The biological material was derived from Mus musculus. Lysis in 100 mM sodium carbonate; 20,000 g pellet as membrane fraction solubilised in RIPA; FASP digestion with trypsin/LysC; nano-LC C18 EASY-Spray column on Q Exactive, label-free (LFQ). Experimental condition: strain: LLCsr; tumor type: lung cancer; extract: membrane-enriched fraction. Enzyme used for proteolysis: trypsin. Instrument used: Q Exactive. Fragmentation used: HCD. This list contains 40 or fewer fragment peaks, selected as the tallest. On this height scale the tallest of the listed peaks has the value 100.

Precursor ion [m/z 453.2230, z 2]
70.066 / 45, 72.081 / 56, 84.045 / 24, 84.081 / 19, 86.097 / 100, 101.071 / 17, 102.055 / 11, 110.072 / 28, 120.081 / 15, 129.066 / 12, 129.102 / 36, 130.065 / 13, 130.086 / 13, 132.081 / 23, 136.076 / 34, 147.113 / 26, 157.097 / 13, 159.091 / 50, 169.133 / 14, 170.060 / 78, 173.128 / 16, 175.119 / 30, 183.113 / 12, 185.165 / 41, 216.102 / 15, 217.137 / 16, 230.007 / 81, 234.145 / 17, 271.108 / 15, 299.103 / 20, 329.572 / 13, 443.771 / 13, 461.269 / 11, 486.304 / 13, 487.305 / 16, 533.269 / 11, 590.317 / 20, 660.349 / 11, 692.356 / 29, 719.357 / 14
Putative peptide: WEEVQSK
Assignment confidence: 99%
Modified residues: none | Calculated monoisotopic mass: 904.4290 Da | Bonds covered: 5 of 6 | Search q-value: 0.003 | Protein: Probable proton-coupled zinc antiporter SLC30A4 (Slc30a4, O35149) | Residues: 387-393
Peaks accounted for: 72.081 [imm V], 84.045 [imm E-18], 84.081 [imm K-17], 101.071 [imm Q], 102.055 [imm E], 129.102 [y1-18], 130.086 [y1-17], 147.113 [y1], 159.091 [imm W], 234.145 [y2], 461.269 [y4], 590.317 [y5], 719.357 [y6]